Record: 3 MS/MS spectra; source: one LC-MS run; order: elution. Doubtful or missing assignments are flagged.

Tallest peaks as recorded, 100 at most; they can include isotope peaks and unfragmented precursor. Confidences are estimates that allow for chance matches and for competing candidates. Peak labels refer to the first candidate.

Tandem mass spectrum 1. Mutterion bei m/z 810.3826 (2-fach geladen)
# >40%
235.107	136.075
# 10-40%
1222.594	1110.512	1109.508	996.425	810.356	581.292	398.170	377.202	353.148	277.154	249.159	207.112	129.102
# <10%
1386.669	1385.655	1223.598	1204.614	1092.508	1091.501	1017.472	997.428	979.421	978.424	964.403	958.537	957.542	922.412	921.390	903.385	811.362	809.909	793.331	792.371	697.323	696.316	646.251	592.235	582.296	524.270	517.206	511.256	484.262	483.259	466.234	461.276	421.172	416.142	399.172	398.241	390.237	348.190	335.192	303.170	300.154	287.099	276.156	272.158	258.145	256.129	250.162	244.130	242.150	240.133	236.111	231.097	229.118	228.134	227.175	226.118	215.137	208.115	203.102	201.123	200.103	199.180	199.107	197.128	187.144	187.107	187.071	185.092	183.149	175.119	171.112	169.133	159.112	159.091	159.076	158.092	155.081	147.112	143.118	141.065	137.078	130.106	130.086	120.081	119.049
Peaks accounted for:
y1 +K	147.112
y2 +E	276.156
y3 +T	377.202
y4 +F	524.270
y5 +G	581.292
y6 +D	696.316
y8 +E(cam)N	996.425
y9 +I	1109.508
y10 +I	1222.594
y11 +Y	1385.655
b2 +YA	235.107
b3 +Y	398.170
b4 +I	511.256
y1-18	129.102
y1-17	130.086
y2-18	258.145
y7-17	793.331
y9-18	1091.501
a2	207.112
a4	483.259
internal-II-28	199.180
internal-TE-28	203.102
internal-II	227.175
internal-TE	231.097
internal-YI-28	249.159
internal-IE(cam)-28	272.158
internal-YI	277.154
internal-NDG	287.099
internal-IE(cam)	300.154
internal-AYI	348.190
internal-YII	390.237
internal-E(cam)ND	416.142
internal-DGFT	421.172
internal-AYII	461.276
imm(F)	120.081
imm(Y)	136.075
y1-18 M+1	130.106
imm(Y) M+1	137.078
a2 M+1	208.115
b2 M+1	236.111
internal-YI-28 M+1	250.162
b3 M+1	399.172
a4 M+1	484.262
y5 M+1	582.296
y6 M+1	697.323
y8 M+1	997.428
y9-18 M+1	1092.508
y9 M+1	1110.512
y10 M+1	1223.598
y11 M+1	1386.669
Best hit: YAYIIE(cam)NDGFTEK (75%)

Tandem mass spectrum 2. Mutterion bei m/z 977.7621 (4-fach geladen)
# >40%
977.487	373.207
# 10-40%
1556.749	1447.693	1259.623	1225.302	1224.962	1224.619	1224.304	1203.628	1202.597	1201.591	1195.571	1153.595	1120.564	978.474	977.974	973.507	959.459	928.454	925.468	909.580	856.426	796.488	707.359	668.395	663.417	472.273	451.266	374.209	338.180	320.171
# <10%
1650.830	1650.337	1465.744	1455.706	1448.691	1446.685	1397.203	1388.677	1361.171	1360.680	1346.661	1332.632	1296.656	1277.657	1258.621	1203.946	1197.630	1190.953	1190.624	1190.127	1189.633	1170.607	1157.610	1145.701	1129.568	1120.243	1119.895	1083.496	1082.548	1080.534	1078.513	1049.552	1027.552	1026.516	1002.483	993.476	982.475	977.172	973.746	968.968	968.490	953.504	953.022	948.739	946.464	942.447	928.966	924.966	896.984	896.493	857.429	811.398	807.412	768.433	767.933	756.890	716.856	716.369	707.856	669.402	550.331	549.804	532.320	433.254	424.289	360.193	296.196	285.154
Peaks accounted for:
y3 +PEK	373.207
y4 +V	472.273
y6 +PV	668.395
y7 +K	796.488
y8 +I	909.580
y10 +HV	1145.701
y13^2+ +LM(ox)E	767.933
y16^2+ +AAD	896.493
y17^2+ +I	953.022
y24^2+	1360.680
y30^3+	1119.895
y33^3+ +TIV	1224.304
b3 +VHT	338.180
b4 +I	451.266
b5 +V	550.331
b6 +I	663.417
b13^2+	716.369
b21^2+	1129.568
b29^3+	1080.534
y26-18^2+	1455.706
b3-18	320.171
b4-18	433.254
b5-18	532.320
b10-18^2+	549.804
b11-17	1170.607
b13-18^2+	707.359
b14-18^2+	756.890
b15-18^2+	807.412
b18-17^2+	993.476
b21-18^2+	1120.564
internal-PVV	296.196
internal-KPVV	424.289
y3 M+1	374.209
y6 M+1	669.402
b13-18^2+ M+1	707.856
y13^2+ M+1	768.433
y24^2+ M+1	1361.171
Best hit: VHTIVISTQHAEDVTNEQIAADLM(ox)EHVIKPVVPEK via the M+1 peak (65%); alternatively VHTIVISTQHAEDVTN(deam)EQIAADLM(ox)EHVIKPVVPEK (25%); alternatively VHTIVISTQHAEDVTNEQ(deam)IAADLM(ox)EHVIKPVVPEK (10%)
Species: Phaeodactylum tricornutum

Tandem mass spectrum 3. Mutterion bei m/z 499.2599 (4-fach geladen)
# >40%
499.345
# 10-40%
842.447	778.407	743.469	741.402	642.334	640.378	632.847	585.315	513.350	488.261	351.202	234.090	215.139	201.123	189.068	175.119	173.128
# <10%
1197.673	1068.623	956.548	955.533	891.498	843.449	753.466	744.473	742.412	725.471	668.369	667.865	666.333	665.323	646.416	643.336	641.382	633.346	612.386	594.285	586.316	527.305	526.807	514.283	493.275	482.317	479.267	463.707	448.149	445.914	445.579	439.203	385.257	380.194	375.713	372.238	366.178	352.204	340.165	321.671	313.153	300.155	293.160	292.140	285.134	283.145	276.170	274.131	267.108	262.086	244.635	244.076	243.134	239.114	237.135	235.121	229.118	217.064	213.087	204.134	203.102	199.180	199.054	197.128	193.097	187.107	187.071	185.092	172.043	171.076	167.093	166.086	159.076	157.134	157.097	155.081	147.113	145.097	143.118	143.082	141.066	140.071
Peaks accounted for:
y1 +K	147.113
y3 +H(cam)F	488.261
y3^2+	244.635
y4 +P	585.315
y4^2+	293.160
y5 +G	642.334
y5^2+	321.671
y6 +V	741.402
y7 +T	842.447
y8 +I	955.533
y9 +I	1068.623
y10 +E	1197.673
y11^2+ +H	667.865
y11^3+	445.579
b2 +C(cam)T	262.086
b4 +AD	448.149
b8^2+	463.707
y2-18	276.170
y5-17^2+	313.153
b2-18	244.076
a2	234.090
internal-ADL	300.155
internal-VHE	366.178
internal-HEI	380.194
internal-HEII	493.275
y11^3+ M+1	445.914
y4 M+1	586.316
y5 M+1	643.336
y11^2+ M+1	668.369
y6 M+1	742.412
y7 M+1	843.449
Best hit: C(cam)TADLVHEIITVGPH(cam)FK (50%); alternatively C(cam)TADLVHEIITVGPHFK(cam) (20%)

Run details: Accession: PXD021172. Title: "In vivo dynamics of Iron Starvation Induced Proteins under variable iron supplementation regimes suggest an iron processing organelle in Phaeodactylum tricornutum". Species: Phaeodactylum tricornutum. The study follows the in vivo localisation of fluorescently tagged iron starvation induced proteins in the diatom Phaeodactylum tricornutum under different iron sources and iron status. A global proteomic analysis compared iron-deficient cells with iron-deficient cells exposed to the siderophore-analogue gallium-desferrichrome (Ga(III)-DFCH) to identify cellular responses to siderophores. Experimental condition: material: cells. The proteins were cleaved with trypsin. Recorded on Q Exactive Plus.